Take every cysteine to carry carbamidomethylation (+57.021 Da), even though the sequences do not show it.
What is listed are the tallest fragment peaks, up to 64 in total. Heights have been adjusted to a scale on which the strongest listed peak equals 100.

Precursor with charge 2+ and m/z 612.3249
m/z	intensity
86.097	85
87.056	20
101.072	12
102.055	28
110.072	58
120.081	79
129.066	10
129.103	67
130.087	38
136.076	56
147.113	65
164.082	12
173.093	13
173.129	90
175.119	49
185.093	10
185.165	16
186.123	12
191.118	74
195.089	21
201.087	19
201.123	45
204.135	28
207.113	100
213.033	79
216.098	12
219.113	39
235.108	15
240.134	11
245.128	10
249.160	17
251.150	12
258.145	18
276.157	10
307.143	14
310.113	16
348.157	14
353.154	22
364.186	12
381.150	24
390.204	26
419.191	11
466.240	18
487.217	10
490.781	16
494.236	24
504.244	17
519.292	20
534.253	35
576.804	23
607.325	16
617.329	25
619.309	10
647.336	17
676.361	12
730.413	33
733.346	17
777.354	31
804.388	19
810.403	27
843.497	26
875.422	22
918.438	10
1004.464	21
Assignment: AN[Deamidated]GHLLLNNEK
Match confidence: 99%
Runners-up: none close
Modified residues: deamidation on N2
Chemical formula: C52H86N16O18
Calculated monoisotopic mass: 1222.6306 Da
Mass error: +3.8 ppm
Intensity explained: 38%
Bond coverage: 10 of 10
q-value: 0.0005
Protein match: Leucine--tRNA ligase (lars-1, Q09996)
Species: Caenorhabditis elegans
Neutral mass: 1222.635 Da
Order taken from the database: none
Peaks accounted for: 86.097 imm. L/I, 87.056 imm. N, 102.055 imm. E, 110.072 imm. H, 129.103 y1-H2O, 130.087 y1-NH3, 147.113 y1, 216.098 a3, 258.145 y2-H2O, 276.157 y2, 310.113 internal N[Deamidated]GH, 381.150 b4, 390.204 y3, 466.240 b9-NH3++, 487.217 y4-NH3, 490.781 y8++, 494.236 b5, 504.244 y4, 519.292 y9++, 576.804 y10++, 607.325 b6, 617.329 y5, 730.413 y6, 843.497 y7

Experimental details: The study's record names Caenorhabditis elegans and Homo sapiens. Digestion: trypsin. Instrument: Q Exactive HF, HCD.